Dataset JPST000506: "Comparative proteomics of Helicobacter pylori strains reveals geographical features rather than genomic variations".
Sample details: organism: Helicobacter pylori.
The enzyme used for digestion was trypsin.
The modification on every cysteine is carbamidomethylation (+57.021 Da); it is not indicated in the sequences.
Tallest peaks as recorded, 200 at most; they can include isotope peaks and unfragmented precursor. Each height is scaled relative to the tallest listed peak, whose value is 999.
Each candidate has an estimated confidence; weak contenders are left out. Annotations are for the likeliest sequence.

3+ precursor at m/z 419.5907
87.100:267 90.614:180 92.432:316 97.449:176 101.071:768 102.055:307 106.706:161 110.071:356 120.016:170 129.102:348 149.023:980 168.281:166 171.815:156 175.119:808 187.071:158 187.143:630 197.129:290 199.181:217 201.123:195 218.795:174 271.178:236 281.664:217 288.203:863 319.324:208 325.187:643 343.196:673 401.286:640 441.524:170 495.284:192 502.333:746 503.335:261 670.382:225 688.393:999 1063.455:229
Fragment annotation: 175.119 is y1 | 288.203 is y2 | 401.286 is y3 | 502.333 is y4 | 688.393 is y6 | 343.196 is b3 | 271.178 is y2-NH3 | 670.382 is y6-H2O | 197.129 is b2-H2O | 325.187 is b3-H2O | 187.143 is a2 | 187.071 is int GE | 101.071 is imm Q | 102.055 is imm E | 503.335 is y4 M+1
Top hit: LTQLIGETLIR, fair; LTQLIGETLLR, speculative
Measured neutral mass: 1255.750 Da